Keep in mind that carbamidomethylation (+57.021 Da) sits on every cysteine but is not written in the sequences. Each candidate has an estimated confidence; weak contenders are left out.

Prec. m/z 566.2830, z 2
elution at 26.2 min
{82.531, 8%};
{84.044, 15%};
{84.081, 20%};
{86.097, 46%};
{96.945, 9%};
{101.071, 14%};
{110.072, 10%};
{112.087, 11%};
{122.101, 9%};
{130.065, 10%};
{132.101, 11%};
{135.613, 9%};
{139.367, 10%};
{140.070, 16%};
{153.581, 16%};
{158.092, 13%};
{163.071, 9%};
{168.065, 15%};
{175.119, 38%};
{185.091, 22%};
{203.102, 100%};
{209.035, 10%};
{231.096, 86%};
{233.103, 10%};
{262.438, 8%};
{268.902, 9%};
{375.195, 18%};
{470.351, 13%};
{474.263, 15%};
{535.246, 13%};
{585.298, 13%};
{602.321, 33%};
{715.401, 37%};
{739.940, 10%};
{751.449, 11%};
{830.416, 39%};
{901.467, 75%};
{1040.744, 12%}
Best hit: TEADIQVAER
Confidence in the match: high
Runners-up: n/a
Modifications: none; Formula: C46H78N14O19; Error: -4.7 ppm; Matched intensity: 63%; Backbone bonds with an ion: 6 of 9; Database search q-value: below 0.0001; Protein: Periplasmic heavy metal sensor (NITMOv2_3763, A0A0K2GH25); Protein positions: 96-105; Protein's organism: Nitrospira moscoviensis; Measured neutral mass: 1130.551 Da; Stretches of unproven order: T1-E2, A3-D4, A8-E9
What each peak is: y1 (175.12); y3 (375.20); y4 (474.26); y5 (602.32); y6 (715.40); y8 (901.47); b2 (231.10); y1-17 (158.09); y5-17 (585.30); a2 (203.10); E-18 immonium (84.04); L/I immonium (86.10); Q immonium (101.07); R-17 immonium (112.09)

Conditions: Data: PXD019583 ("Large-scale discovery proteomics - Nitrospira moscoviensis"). Sample species: Nitrospira moscoviensis. Sample details: run type: fraction series; strain: M-1; genome: NZ_CP011801.1; material: cells; medium: NOB mineral salts medium with nitrite; setting: membrane bioreactor, steady state; extract: soluble protein fraction, high pH reversed-phase fractionated; fraction: high pH fraction 8. Digestion was done with trypsin. Data acquired on Q Exactive.